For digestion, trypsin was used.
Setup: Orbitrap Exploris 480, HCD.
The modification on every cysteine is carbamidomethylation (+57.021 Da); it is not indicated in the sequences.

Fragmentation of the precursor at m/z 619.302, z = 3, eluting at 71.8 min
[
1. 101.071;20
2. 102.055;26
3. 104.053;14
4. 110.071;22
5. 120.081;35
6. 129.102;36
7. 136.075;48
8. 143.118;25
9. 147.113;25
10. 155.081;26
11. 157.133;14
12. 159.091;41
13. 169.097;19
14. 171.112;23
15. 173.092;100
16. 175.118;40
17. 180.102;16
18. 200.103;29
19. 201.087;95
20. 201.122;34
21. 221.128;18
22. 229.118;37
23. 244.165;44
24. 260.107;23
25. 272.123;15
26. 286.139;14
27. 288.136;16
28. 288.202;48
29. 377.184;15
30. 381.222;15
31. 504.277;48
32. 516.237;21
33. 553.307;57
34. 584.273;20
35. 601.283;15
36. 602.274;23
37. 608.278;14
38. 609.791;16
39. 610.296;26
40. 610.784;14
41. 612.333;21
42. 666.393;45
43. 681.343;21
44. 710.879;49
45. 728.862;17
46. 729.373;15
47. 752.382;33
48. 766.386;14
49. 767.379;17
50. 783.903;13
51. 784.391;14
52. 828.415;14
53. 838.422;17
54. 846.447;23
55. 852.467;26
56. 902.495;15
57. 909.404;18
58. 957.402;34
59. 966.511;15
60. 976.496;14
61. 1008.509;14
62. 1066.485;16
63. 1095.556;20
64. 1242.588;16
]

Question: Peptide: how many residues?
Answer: Number of residues: 16.

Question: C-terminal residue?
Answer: Lysine, i.e. K.

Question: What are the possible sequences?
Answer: {"AEAQTLM(ox)ENWLTAHPK": 0.99}

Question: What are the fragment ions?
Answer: [(173.09, "a2"), (201.09, "b2"), (553.31, "y5"), (666.39, "y6"), (244.17, "y2"), (159.09, "W immonium"), (129.10, "y1-H2O"), (102.06, "E immonium"), (852.47, "y7"), (147.11, "y1"), (110.07, "H immonium"), (101.07, "Q immonium"), (1095.56, "y9"), (728.86, "y12 2+"), (1242.59, "y10"), (381.22, "y3"), (966.51, "y8"), (272.12, "b3"), (828.42, "y14 2+"), (104.05, "M immonium")]